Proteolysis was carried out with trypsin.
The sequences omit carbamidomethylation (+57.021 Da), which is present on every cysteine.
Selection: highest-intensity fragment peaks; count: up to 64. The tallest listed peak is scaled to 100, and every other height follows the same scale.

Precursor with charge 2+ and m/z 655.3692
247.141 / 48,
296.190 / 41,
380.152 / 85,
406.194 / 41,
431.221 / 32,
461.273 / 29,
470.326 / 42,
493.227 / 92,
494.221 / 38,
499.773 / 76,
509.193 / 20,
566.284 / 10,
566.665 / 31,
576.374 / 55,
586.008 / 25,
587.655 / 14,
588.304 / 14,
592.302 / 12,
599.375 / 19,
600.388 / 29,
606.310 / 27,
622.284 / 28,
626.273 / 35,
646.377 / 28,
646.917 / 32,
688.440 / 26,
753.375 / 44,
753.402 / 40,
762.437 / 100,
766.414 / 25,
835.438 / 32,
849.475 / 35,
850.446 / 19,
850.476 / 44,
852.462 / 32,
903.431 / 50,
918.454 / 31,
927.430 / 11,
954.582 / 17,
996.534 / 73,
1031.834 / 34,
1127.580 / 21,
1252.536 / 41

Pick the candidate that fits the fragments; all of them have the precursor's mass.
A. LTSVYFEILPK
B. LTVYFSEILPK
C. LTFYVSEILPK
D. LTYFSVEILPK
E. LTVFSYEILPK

Candidate E. Totals of matched b and y ions: 2 for A, 3 for B, 2 for C, 2 for D and 6 for E.

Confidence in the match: confident, 99%
Labelled peaks: int YEI 406.194; b4 461.273; y4 470.326; int SYEI 493.227; y5 599.375; y6 762.437; y7 849.475; y8 996.534